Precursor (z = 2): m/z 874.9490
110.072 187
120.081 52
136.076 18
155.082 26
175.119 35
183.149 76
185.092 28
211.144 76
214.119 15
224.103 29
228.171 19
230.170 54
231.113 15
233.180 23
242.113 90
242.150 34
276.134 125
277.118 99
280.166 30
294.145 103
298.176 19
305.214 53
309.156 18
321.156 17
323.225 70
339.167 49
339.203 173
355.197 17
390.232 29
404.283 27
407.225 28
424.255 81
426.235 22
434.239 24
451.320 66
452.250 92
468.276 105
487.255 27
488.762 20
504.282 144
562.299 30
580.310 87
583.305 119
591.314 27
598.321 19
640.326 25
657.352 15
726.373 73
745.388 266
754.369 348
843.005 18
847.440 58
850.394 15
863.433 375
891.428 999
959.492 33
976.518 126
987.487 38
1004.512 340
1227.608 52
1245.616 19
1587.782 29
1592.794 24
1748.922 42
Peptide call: (tmtpro)-YDGNHIPGSPLQF
ID confidence: 99%
Modifications: a TMTpro tag on the N-terminus
Chemical formula: C74[13C]7H118N18[15N]2O23
Error: -1.1 ppm
Intensity explained: 85%
Bonds covered: 10 of 12
From protein: Filamin-C (FLNC, A0A9F5IMK9)
Position in protein: 1843-1855
Neutral mass: 1747.883 Da
Assignments: 110.072 [Imm-H]; 120.081 [Imm-F]; 136.076 [Imm-Y]; 155.082 [internal PG]; 183.149 [internal IP-CO]; 185.092 [internal SP]; 211.144 [internal IP]; 224.103 [internal PGS-H2O]; 242.113 [internal PGS]; 242.150 [internal LQ]; 276.134 [y2-H2O]; 277.118 [y2-NH3]; 280.166 [internal SPL-H2O]; 294.145 [y2]; 298.176 [internal SPL]; 305.214 [whole tag]; 339.167 [internal PGSP]; 339.203 [internal PLQ]; 355.197 [internal IPGS]; 407.225 [y3]; 426.235 [internal SPLQ]; 452.250 [internal PGSPL]; 468.276 [b1]; 487.255 [y4-NH3]; 504.282 [y4]; 580.310 [internal PGSPLQ]; 583.305 [b2]; 591.314 [y5]; 640.326 [b3]; 726.373 [a4]; 745.388 [y7]; 754.369 [b4]; 863.433 [a5]; 891.428 [b5]; 976.518 [a6]; 987.487 [b6-NH3]; 1004.512 [b6]; 1227.608 [b9-H2O]; 1245.616 [b9]

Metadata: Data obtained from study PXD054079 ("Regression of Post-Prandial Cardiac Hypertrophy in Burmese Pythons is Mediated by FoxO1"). The biological source of the sample is Python bivittatus. Sample conditions: material: heart ventricle tissue; mixed: pooled feeding timepoints (TMT multiplex). Digestion protease: trypsin. Mass spectrometer: Q Exactive HF-X. Fragments with a clear isotope pattern were recalculated as singly charged ions.